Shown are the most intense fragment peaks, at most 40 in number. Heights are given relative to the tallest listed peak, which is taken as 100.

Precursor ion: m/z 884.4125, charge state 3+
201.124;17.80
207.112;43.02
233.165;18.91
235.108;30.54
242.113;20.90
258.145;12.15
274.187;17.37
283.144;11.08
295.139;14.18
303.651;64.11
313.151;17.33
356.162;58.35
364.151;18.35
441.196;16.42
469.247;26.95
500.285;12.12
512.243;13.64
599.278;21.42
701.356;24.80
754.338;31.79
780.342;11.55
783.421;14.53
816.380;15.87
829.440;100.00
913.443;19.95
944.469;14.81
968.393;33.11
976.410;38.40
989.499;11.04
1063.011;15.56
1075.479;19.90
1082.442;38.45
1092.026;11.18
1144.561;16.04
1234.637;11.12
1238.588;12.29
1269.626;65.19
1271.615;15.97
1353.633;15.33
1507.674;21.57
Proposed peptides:
1. YAEYFLRPMLQ(deam)YVC(cam)DNSPEVR, probability 80%
Neutral mass: 2650.216 Da
Ions assigned:
207.112 → a2
235.108 → b2
274.187 → y2
364.151 → b3
500.285 → y4
512.243 → b8-NH3²⁺
701.356 → y6
816.380 → y7
976.410 → y8
989.499 → y16²⁺
1063.011 → y17²⁺
1075.479 → y9
1144.561 → y18²⁺

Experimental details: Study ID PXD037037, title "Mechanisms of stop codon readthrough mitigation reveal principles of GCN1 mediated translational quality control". The study's record names Caenorhabditis elegans and Homo sapiens. The digest was prepared with trypsin. Instrument and fragmentation method: Q Exactive HF, HCD.